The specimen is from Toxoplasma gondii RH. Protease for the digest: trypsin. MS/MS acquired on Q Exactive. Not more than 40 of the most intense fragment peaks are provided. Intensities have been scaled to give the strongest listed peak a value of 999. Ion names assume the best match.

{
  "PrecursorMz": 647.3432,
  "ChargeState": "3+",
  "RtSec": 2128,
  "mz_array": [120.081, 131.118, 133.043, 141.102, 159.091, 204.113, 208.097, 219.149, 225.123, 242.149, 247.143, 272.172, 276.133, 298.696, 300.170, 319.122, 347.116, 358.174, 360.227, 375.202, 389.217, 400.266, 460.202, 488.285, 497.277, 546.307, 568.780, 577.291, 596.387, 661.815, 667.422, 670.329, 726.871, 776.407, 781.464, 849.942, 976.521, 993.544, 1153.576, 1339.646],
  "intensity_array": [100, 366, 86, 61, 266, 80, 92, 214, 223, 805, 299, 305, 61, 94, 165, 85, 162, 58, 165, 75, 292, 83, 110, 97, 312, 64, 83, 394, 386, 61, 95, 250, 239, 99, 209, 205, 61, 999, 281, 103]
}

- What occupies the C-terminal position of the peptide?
  Arginine, symbol R.

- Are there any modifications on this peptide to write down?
  Yes - carbamidomethylation on C7.

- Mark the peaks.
  272.172	y2 +PR
400.266	y3 +K
596.387	y5 +PV
298.696	y5++
667.422	y6 +A
781.464	y7 +N
993.544	y9 +PD
497.277	y9++
1153.576	y10 +C(+57.02)
577.291	y10++
1339.646	y11 +W
670.329	y11++
726.871	y12++ +L
776.407	y13++ +V
849.942	y14++ +F
242.149	b2 +IQ
389.217	b3 +F
488.285	b4 +V
976.521	y9-NH3
568.780	y10-NH3++
661.815	y11-NH3++
225.123	b2-NH3
219.149	int. FV-CO
247.143	int. FV
276.133	int. QF
300.170	int. LW
319.122	int. WC(+57.02)-CO
347.116	int. WC(+57.02)
360.227	int. FVL
375.202	int. QFV
460.202	int. LWC(+57.02)
546.307	int. FVLW
120.081	immonium F
133.043	immonium C(cam)
159.091	immonium W

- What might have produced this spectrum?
  IQFVLWC(+57.02)PDNAPVKPR - 0.99

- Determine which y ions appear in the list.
  y2, y3, y5, y6, y7, y9, y10, y11, y12, y13 and y14.

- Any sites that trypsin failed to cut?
  None present.